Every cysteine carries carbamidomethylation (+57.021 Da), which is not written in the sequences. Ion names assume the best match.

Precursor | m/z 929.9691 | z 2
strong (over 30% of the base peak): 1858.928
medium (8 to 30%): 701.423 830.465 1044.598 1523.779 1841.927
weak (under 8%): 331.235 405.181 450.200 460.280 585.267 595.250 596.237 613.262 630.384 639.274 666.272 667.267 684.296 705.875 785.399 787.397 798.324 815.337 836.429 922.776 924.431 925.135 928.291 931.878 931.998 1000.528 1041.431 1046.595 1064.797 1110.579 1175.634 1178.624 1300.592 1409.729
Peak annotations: 1858.928 parent; 1044.598 y9; 830.465 y8; 701.423 y7; 1523.779 y13; 684.296 b6; 1175.634 y10; 613.262 b5; 585.267 a5; 815.337 b7; 1300.592 b11; 460.280 y4; 331.235 y3; 1409.729 y12; 595.250 b5-H2O; 667.267 b6-NH3; 798.324 b7-NH3; 630.384 y6; 450.200 b4; 596.237 b5-NH3
Rank 1: TSFNYAMK(hib)EAAVEALK
Probability: 90%
Calculated monoisotopic mass: 1857.9183 Da
Share of listed intensity explained: 81%
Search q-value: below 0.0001
Measured neutral mass: 1857.924 Da

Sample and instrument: The sample derives from Mus musculus. Sample conditions: material: kidney. Digestion protease: trypsin. MS used: timsTOF Pro. Charge deconvolution was applied to those fragments whose charge was readable.